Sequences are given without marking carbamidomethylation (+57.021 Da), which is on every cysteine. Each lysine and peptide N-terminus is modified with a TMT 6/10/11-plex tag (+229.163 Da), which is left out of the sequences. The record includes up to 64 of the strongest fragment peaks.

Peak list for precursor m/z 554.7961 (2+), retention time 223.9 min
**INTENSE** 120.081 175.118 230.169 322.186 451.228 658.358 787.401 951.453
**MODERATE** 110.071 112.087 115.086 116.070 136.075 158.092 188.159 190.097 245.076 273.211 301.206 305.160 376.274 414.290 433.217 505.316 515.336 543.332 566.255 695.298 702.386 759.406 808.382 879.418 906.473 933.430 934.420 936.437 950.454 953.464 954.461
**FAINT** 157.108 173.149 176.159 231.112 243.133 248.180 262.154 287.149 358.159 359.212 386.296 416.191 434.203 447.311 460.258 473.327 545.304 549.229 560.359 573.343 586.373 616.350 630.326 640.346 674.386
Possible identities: {"ALEDEFR": "secure, 99%"}
Mass error: +1.2 ppm; Intensity explained: 71%; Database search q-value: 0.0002; Species: Chlamydomonas reinhardtii; Precursor neutral mass: 1107.578 Da
Interpreted peaks:
- 175.118: y1 +R
- 322.186: y2 +F
- 451.228: y3 +E
- 566.255: y4 +D
- 695.298: y5 +E
- 808.382: y6 +L
- 301.206: b1 +A
- 414.290: b2 +L
- 543.332: b3 +E
- 658.358: b4 +D
- 787.401: b5 +E
- 157.108: y1-H2O
- 158.092: y1-NH3
- 305.160: y2-NH3
- 433.217: y3-H2O
- 434.203: y3-NH3
- 549.229: y4-NH3
- 640.346: b4-H2O
- 273.211: a1
- 386.296: a2
- 515.336: a3
- 759.406: a5
- 243.133: internal-LE
- 245.076: internal-ED
- 358.159: internal-LED
- 112.087: immonium R-NH3
- 120.081: immonium F
- 230.169: whole tag

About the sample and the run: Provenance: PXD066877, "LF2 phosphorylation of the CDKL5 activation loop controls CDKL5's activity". Species of origin: Chlamydomonas reinhardtii. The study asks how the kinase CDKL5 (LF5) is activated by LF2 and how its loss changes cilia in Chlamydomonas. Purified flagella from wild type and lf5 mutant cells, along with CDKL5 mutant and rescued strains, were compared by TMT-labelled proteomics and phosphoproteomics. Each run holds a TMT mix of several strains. Enzymatic digestion was performed using trypsin. The data were collected using HCD fragmentation.